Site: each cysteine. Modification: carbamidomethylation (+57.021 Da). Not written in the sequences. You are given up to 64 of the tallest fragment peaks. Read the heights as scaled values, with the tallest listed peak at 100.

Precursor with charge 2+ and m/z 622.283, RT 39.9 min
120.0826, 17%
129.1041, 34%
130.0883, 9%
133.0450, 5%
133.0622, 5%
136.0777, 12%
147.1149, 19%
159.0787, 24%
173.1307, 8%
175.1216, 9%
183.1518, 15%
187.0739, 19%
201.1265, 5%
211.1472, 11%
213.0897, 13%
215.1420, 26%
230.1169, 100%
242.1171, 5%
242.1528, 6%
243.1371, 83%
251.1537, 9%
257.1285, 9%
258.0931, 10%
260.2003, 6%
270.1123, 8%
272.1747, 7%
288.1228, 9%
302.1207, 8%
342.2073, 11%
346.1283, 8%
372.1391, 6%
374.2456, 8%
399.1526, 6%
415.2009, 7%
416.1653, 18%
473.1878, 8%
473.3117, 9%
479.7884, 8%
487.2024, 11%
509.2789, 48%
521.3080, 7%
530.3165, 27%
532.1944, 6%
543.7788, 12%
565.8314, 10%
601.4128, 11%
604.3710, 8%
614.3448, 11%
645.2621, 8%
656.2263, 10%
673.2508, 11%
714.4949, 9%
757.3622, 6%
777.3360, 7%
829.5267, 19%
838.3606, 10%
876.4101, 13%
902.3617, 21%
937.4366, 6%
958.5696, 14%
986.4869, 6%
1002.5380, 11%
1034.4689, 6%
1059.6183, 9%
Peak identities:
- 230.1169: y2
- 243.1371: b2
- 215.1420: a2
- 902.3617: y8
- 416.1653: internal-PGM(ox)N
- 213.0897: y2-NH3
- 673.2508: internal-PGM(ox)NPC
- 487.2024: y4
- 342.2073: b3
- 838.3606: y8-CH4SO
- 302.1207: internal-PGM(ox)
- 937.4366: y9-CH4SO
- 372.1391: y3-H2O
- 757.3622: b7
- 133.0622: y1
- 133.0450: C(cam) immonium
Sequences that fit:
1) LEVPGM(ox)NPCPN (0.80)
2) LEVP(ox)GMNPCPN (0.20)
The doubt is over which residue is modified.

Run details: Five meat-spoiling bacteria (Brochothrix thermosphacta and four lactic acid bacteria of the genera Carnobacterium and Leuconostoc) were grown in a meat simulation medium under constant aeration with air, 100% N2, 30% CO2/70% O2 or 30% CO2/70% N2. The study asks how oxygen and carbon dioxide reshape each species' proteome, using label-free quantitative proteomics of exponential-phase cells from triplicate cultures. Experimental condition: material: bacterial cells; medium: meat simulation medium; time: exponential growth phase. The peptides result from digestion with trypsin. Recorded with HCD fragmentation (instrument: Q Exactive HF-X).